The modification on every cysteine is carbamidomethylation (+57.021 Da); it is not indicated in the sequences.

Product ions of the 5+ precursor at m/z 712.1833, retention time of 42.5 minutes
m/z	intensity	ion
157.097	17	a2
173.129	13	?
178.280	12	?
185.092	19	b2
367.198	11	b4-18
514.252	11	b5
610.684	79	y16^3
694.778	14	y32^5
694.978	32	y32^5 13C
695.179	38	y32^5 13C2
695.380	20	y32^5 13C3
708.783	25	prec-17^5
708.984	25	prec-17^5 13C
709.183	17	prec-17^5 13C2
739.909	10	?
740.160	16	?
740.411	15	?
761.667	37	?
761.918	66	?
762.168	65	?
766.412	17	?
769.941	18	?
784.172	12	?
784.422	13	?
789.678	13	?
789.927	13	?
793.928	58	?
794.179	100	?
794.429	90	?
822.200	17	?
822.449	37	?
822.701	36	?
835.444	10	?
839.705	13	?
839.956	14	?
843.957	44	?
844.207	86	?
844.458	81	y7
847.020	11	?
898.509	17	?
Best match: SPSLESLSRPPSLGFGDTRLLSASTRAWKPQSK - about even, 60%
Observed mass: 3555.880 Da

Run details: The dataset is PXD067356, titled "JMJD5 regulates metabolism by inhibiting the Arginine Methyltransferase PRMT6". Species in the dataset: Homo sapiens and Mus musculus. Cleavage enzyme: trypsin. Spectra were recorded on Orbitrap Fusion Lumos using HCD fragmentation.